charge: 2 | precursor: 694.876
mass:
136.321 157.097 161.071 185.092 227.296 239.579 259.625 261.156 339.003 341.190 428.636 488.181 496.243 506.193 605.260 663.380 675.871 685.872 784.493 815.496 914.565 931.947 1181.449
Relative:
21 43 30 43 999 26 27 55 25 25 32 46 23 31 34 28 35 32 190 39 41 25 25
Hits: {"SPSSM(ox)VPSILINK": "90%"}
Modifications: oxidation on M5
Monoisotopic mass: 1387.7381 Da
Matched intensity: 25%
Bonds covered: 4 of 12
Source protein: Glutathione hydrolase 5 proenzyme (GGT5, P36269)
Species: Homo sapiens
Residues the ladder does not order: S1-P2, S3-M5, P7-I11, N12-K13
Interpreted peaks: 157.097 = a2, 185.092 = b2, 261.156 = y2, 488.181 = b5-18, 506.193 = b5, 605.260 = b6, 685.872 = prec-18^2, 784.493 = y7

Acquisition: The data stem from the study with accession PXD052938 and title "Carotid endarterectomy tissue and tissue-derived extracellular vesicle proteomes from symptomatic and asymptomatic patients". The origin of the sample is Homo sapiens. Protein digestion was performed with trypsin. The measurements used Orbitrap Exploris 480 as the mass spectrometer and HCD for fragmentation.